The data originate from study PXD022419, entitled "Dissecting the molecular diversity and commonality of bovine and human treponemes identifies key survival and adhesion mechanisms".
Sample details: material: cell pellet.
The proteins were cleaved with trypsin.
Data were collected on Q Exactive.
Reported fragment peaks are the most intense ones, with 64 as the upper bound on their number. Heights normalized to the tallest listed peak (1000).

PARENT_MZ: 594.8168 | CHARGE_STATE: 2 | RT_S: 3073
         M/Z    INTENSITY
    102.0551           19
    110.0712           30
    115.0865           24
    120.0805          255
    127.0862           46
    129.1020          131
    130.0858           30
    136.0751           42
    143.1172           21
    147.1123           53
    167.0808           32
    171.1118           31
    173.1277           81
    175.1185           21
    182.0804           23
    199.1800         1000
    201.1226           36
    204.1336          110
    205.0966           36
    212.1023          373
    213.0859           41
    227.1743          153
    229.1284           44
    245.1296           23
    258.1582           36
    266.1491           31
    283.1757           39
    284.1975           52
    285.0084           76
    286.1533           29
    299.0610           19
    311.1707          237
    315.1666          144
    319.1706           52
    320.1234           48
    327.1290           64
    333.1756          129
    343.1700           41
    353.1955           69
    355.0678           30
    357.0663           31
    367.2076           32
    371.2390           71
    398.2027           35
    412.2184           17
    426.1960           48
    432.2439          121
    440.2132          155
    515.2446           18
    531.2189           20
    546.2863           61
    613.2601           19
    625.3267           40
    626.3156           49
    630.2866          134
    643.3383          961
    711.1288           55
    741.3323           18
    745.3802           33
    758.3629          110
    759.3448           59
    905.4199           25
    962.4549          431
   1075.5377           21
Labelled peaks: [(147.11, "y1 +K"), (204.13, "y2 +G"), (333.18, "y3 +E"), (432.24, "y4 +V"), (758.36, "y7 +DPN"), (962.45, "y9 +GF"), (1075.54, "y10 +I"), (227.17, "b2 +II"), (284.20, "b3 +G"), (546.29, "b5 +FD"), (643.34, "b6 +P"), (129.10, "y1-H2O"), (130.09, "y1-NH3"), (315.17, "y3-H2O"), (626.32, "y6-NH3"), (741.33, "y7-NH3"), (625.33, "b6-H2O"), (199.18, "a2"), (143.12, "int(IG-CO)"), (171.11, "int(IG)"), (205.10, "int(GF)"), (212.10, "int(PN)"), (213.09, "int(DP)"), (311.17, "int(PNV)"), (320.12, "int(GFD)"), (327.13, "int(DPN)"), (426.20, "int(DPNV)"), (440.21, "int(PNVE)"), (102.06, "imm(E)"), (120.08, "imm(F)")]
Best candidate: IIGFDPNVEGK
Confidence: secure, 99%
Close rivals: none close
Formula: C54H85N13O17
Theoretical neutral mass: 1187.6186 Da
Intensity explained: 78%
Backbone bonds with an ion: 10 of 10
From protein: 2',3'-cyclic-nucleotide 2'-phosphodiesterase/3'-nucleotidase (HMPREF9195_00555, A0AA87TFS9)
Protein positions: 591-601
Measured neutral mass: 1187.619 Da